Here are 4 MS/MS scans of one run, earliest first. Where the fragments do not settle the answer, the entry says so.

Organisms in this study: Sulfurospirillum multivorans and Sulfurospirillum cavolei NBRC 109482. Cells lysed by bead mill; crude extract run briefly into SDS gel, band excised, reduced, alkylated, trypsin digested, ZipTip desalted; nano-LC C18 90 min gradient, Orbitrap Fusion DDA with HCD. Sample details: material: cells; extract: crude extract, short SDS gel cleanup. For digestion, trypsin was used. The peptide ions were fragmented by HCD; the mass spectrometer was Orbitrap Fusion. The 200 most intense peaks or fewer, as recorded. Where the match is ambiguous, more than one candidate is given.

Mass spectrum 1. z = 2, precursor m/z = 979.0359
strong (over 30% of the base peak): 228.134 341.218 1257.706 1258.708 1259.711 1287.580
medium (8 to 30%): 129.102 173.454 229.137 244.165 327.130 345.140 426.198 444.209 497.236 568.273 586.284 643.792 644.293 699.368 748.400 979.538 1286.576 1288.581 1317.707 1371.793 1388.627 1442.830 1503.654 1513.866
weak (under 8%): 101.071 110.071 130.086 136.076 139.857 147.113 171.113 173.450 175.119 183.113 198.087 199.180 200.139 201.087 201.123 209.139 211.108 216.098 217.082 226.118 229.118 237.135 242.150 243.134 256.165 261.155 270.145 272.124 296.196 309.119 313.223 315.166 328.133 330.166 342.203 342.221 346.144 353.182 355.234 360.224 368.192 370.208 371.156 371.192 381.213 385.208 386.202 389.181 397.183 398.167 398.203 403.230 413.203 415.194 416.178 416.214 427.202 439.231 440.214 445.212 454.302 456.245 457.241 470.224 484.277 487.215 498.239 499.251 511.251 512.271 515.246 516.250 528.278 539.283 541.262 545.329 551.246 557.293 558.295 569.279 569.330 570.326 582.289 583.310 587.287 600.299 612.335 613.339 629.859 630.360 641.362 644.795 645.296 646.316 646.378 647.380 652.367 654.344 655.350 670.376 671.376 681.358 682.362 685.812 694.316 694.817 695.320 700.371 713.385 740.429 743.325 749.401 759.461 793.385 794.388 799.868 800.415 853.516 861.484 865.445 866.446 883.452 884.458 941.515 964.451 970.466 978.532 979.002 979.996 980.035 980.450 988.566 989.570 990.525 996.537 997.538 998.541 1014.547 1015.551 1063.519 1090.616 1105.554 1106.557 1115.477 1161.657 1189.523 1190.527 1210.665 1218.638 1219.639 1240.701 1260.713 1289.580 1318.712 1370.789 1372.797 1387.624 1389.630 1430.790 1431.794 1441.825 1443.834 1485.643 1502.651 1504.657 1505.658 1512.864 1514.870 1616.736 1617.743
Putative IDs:
1) ESQVAALPATTQLTSTLPK via the M+1 peak (high)
Elemental formula: C85H146N22O30 | Intensity explained: 40% | Source protein: N-acetylmuramoyl-L-alanine amidase (SMUL_0855, A0AA86ALS8) | Order taken from the database: E1-S2, P8-T10, T11-Q12, S15-L17
Peak annotations: [(101.071, "imm Q"), (129.102, "y_1-H2O"), (130.086, "y_1-NH3"), (147.113, "y_1"), (217.082, "b_2"), (242.150, "int. VAA"), (244.165, "y_2"), (256.165, "int. AAL"), (270.145, "int. PAT"), (315.166, "int. SQV"), (327.130, "b_3-H2O"), (328.133, "b_3-H2O 13C"), (345.140, "b_3"), (346.144, "b_3 13C"), (355.234, "int. VAAL"), (370.208, "int. QVAA"), (371.192, "int. PATT"), (386.202, "int. SQVA"), (416.214, "a_4"), (426.198, "b_4-H2O"), (427.202, "b_4-H2O 13C"), (444.209, "b_4"), (445.212, "b_4 13C"), (497.236, "b_5-H2O"), (498.239, "b_5-H2O 13C"), (499.251, "int. PATTQ"), (515.246, "b_5"), (516.250, "b_5 13C"), (545.329, "y_5"), (568.273, "b_6-H2O"), (569.279, "b_6-H2O 13C"), (586.284, "b_6"), (587.287, "b_6 13C"), (612.335, "int. PATTQL"), (613.339, "int. PATTQL 13C"), (646.378, "y_6"), (647.380, "y_6 13C"), (671.376, "a_7"), (681.358, "b_7-H2O"), (682.362, "b_7-H2O 13C"), (699.368, "b_7"), (700.371, "b_7 13C"), (759.461, "y_7"), (978.532, "precursor^2"), (988.566, "y_9"), (989.570, "y_9 13C"), (1257.706, "y_12"), (1258.708, "y_12 13C"), (1259.711, "y_12 13C2"), (1260.713, "y_12 13C3"), (1370.789, "y_13"), (1371.793, "y_13 13C"), (1372.797, "y_13 13C2"), (1441.825, "y_14"), (1442.830, "y_14 13C"), (1443.834, "y_14 13C2"), (1512.864, "y_15"), (1513.866, "y_15 13C"), (1514.870, "y_15 13C2")]

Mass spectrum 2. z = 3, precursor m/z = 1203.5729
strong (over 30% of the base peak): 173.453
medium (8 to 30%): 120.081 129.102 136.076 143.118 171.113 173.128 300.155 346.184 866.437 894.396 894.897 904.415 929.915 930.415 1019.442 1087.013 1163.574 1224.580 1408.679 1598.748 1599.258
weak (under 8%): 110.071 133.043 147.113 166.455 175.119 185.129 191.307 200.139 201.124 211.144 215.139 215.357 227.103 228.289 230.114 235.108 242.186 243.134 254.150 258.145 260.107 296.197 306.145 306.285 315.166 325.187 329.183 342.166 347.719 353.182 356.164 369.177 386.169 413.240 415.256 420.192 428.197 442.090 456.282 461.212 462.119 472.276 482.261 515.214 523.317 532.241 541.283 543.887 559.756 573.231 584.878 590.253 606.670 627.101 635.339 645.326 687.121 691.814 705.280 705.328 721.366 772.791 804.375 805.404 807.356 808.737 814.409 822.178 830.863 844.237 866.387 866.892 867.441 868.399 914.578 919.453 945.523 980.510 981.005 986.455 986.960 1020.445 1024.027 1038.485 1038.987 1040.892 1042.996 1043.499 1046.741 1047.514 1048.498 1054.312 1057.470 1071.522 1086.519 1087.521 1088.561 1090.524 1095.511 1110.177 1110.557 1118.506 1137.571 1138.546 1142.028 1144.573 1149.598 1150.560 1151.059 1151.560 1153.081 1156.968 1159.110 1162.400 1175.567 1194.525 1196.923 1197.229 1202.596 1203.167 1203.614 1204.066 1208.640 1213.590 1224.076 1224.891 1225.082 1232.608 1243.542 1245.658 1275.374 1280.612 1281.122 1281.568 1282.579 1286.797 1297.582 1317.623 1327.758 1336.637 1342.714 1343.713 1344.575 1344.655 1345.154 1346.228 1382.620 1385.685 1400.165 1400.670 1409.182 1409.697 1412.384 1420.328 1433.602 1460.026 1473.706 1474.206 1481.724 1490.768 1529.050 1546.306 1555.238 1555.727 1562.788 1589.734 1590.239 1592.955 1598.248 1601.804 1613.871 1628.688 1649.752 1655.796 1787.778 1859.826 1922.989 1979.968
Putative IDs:
1) GIELSYEQQLFQSLLAGANYTYVDAKDEDGNR via the M+1 peak (low)
2) GIELSYEQQLFQ[Deamidated]SLLAGANYTYVDAKDEDGNR (very low)
The extra dalton could be deamidation or an isotope peak.
Source protein: Outer membrane receptor (SMUL_2085, A0AA86AM44)
Peak annotations under the best match: [(120.081, "imm F"), (136.076, "imm Y"), (143.118, "a_2"), (171.113, "b_2"), (175.119, "y_1"), (300.155, "b_3"), (315.166, "int. DAK"), (329.183, "int. QSL"), (346.184, "y_3"), (386.169, "int. EQQ"), (413.240, "b_4"), (461.212, "y_4"), (482.261, "b_5-H2O"), (559.756, "y_10^2"), (573.231, "y_5-NH3"), (590.253, "y_5"), (645.326, "b_6-H2O"), (691.814, "y_12^2"), (705.280, "y_6"), (894.396, "y_16^2"), (894.897, "y_16^2 13C"), (904.415, "y_8"), (929.915, "y_17^2"), (930.415, "y_17^2 13C"), (986.455, "y_18^2"), (986.960, "y_18^2 13C"), (1019.442, "y_9"), (1020.445, "y_9 13C"), (1042.996, "y_19^2"), (1043.499, "y_19^2 13C"), (1048.498, "b_9"), (1086.519, "y_20^2"), (1087.013, "y_20^2 13C"), (1087.521, "y_20^2 13C2"), (1118.506, "y_10"), (1142.028, "y_21-NH3^2"), (1197.229, "precursor-H2O^3"), (1224.076, "y_22^2"), (1224.580, "y_22^2 13C"), (1225.082, "y_22^2 13C2"), (1280.612, "y_23^2"), (1281.122, "y_23^2 13C"), (1281.568, "y_11"), (1282.579, "y_11 13C"), (1344.655, "y_24^2"), (1345.154, "y_24^2 13C"), (1382.620, "y_12"), (1400.165, "y_25-NH3^2"), (1400.670, "y_25-NH3^2 13C"), (1408.679, "y_25^2"), (1409.182, "y_25^2 13C"), (1589.734, "y_28-NH3^2"), (1590.239, "y_28-NH3^2 13C"), (1598.248, "y_28^2"), (1598.748, "y_28^2 13C"), (1599.258, "y_28^2 13C2"), (1787.778, "y_16")]

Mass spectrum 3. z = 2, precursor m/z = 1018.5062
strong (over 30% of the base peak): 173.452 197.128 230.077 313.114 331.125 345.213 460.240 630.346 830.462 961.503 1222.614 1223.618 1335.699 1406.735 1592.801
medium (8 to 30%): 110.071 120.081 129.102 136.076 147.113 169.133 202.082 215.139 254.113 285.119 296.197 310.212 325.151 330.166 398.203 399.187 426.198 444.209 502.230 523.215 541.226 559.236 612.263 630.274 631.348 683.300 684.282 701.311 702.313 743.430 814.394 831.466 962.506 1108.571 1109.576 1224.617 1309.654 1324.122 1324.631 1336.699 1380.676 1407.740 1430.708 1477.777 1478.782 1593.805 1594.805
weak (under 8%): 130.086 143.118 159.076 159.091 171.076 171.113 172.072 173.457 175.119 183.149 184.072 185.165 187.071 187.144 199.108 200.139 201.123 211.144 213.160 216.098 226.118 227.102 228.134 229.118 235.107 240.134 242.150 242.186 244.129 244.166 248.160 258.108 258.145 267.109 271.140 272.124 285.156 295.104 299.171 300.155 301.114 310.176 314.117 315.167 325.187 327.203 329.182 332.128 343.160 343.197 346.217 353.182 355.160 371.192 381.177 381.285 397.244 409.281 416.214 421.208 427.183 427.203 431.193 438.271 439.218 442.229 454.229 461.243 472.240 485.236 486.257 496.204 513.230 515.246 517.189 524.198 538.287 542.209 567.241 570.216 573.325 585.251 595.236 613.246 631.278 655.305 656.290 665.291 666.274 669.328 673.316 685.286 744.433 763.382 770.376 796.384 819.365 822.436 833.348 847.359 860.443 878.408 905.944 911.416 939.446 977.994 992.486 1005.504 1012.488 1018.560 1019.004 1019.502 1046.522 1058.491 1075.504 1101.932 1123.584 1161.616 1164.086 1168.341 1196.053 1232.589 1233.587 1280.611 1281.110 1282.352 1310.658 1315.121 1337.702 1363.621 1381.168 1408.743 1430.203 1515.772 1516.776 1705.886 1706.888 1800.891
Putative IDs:
1) N[Deamidated]NTLDAAINFMSLGIDPTK (moderate)
2) NN[Deamidated]TLDAAINFMSLGIDPTK (very low)
These differ only in where the modification sits.
Source protein: Tryptophan--tRNA ligase (trpS, A0AA86APV8)
Peak annotations under the best match: [(120.081, "imm F"), (129.102, "y_1-H2O"), (130.086, "y_1-NH3"), (143.118, "int. LG-CO"), (147.113, "y_1"), (159.076, "int. DA-CO"), (171.113, "int. LG"), (187.071, "int. DA"), (187.144, "int. TL-CO"), (197.128, "int. TL-H2O"), (199.108, "int. PT"), (200.139, "int. IN-CO"), (201.123, "int. SL"), (202.082, "a_2"), (215.139, "int. TL"), (216.098, "int. NT"), (228.134, "int. IN"), (229.118, "int. LD"), (230.077, "b_2"), (240.134, "int. SLG-H2O"), (248.160, "y_2"), (258.108, "int. DAA"), (258.145, "int. SLG"), (299.171, "int. AIN"), (300.155, "int. LDA"), (313.114, "b_3-H2O"), (314.117, "b_3-H2O 13C"), (327.203, "y_3-H2O"), (329.182, "int. NTL"), (330.166, "int. TLD"), (331.125, "b_3"), (332.128, "b_3 13C"), (345.213, "y_3"), (346.217, "y_3 13C"), (371.192, "int. LDAA"), (416.214, "a_4"), (426.198, "b_4-H2O"), (427.183, "b_4-NH3"), (427.203, "b_4-H2O 13C"), (442.229, "y_4-H2O"), (444.209, "b_4"), (460.240, "y_4"), (461.243, "y_4 13C"), (541.226, "b_5-H2O"), (542.209, "b_5-NH3"), (559.236, "b_5"), (573.325, "y_5"), (612.263, "b_6-H2O"), (613.246, "b_6-NH3"), (630.274, "b_6"), (630.346, "y_6"), (631.278, "b_6 13C"), (631.348, "y_6 13C"), (673.316, "a_7"), (683.300, "b_7-H2O"), (684.282, "b_7-NH3"), (685.286, "b_7-NH3 13C"), (701.311, "b_7"), (702.313, "b_7 13C"), (743.430, "y_7"), (744.433, "y_7 13C"), (796.384, "b_8-H2O"), (814.394, "b_8"), (830.462, "y_8"), (831.466, "y_8 13C"), (911.416, "b_9-NH3"), (961.503, "y_9"), (962.506, "y_9 13C"), (1075.504, "b_10"), (1108.571, "y_10"), (1109.576, "y_10 13C"), (1222.614, "y_11"), (1223.618, "y_11 13C"), (1224.617, "y_11 13C2"), (1335.699, "y_12"), (1336.699, "y_12 13C"), (1337.702, "y_12 13C2"), (1406.735, "y_13"), (1407.740, "y_13 13C"), (1408.743, "y_13 13C2"), (1477.777, "y_14"), (1478.782, "y_14 13C"), (1592.801, "y_15"), (1593.805, "y_15 13C"), (1594.805, "y_15 13C2"), (1705.886, "y_16"), (1706.888, "y_16 13C")]

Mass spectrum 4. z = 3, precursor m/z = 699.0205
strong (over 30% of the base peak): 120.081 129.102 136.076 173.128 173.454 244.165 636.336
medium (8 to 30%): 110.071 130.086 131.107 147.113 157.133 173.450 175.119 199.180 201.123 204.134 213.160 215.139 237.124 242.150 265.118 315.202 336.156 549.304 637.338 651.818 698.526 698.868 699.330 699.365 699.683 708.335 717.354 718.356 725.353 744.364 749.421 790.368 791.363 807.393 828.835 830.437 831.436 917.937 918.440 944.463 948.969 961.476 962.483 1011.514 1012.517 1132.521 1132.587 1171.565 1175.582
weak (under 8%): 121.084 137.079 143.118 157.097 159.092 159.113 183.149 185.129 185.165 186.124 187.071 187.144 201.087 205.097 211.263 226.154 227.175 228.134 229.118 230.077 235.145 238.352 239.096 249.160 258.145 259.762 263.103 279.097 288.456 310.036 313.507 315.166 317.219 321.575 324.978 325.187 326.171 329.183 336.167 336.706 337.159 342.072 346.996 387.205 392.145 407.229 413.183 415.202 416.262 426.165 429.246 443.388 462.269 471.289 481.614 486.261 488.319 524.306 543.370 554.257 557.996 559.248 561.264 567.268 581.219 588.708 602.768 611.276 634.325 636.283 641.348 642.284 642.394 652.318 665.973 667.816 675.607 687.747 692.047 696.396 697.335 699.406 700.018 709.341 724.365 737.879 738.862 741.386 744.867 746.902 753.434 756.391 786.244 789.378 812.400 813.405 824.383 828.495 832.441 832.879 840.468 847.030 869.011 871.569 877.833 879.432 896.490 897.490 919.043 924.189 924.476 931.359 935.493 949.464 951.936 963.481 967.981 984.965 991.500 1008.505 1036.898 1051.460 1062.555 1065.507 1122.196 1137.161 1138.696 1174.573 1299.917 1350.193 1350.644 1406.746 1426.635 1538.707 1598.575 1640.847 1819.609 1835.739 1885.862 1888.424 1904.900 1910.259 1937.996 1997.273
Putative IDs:
1) YNSDTLLLYDFISSFAPK via the M+1 peak (very high)
Elemental formula: C99H144N20O30 | Intensity explained: 27% | Source protein: Methyltransferase (SMUL_1625, A0AA86ANW0) | Order taken from the database: Y1-T5
Peak annotations: [(120.081, "imm F"), (121.084, "imm F 13C"), (129.102, "y_1-H2O"), (130.086, "y_1-NH3"), (136.076, "imm Y"), (137.079, "imm Y 13C"), (147.113, "y_1"), (226.154, "y_2-H2O"), (244.165, "y_2"), (315.202, "y_3"), (426.165, "int. YDF"), (462.269, "y_4"), (549.304, "y_5"), (581.219, "b_5"), (636.336, "y_6"), (637.338, "y_6 13C"), (749.421, "y_7"), (789.378, "b_7-H2O"), (790.368, "b_7-NH3"), (807.393, "b_7"), (896.490, "y_8"), (897.490, "y_8 13C"), (1011.514, "y_9"), (1012.517, "y_9 13C"), (1174.573, "y_10"), (1175.582, "y_10 13C")]